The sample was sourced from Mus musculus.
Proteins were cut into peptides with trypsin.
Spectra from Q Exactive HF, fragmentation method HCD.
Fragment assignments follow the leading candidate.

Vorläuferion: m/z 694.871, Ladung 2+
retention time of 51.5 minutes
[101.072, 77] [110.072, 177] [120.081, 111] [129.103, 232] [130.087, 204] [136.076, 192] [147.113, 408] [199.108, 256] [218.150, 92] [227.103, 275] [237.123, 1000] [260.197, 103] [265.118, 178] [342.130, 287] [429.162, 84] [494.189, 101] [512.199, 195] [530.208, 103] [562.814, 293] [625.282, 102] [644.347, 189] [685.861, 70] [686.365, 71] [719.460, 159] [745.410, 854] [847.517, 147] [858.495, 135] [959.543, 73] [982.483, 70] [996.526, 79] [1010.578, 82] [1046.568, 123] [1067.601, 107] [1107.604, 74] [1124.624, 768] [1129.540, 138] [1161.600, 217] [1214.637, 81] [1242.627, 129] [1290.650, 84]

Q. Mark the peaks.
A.
| m/z | ion |
|---|---|
| 101.07 | immonium Q |
| 120.08 | immonium F |
| 129.10 | y1-H2O |
| 130.09 | y1-NH3 |
| 136.08 | immonium Y |
| 147.11 | y1 |
| 237.12 | a2 |
| 260.20 | y2 |
| 265.12 | b2 |
| 562.81 | y10++ |
| 644.35 | y11++ |
| 685.86 | prec-H2O++ |
| 686.37 | prec-H2O++ 13C |
| 719.46 | y6 |
| 847.52 | y7 |
| 982.48 | b9 |
| 1010.58 | y8 |
| 1067.60 | y9 |
| 1107.60 | y10-NH3 |
| 1124.62 | y10 |
| 1129.54 | b10 |
| 1214.64 | a11 |
| 1242.63 | b11 |

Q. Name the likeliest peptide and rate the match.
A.
1. TYGGYQGRVFLK (confident)

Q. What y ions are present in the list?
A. y1, y2, y6, y7, y8, y9, y10 and y11.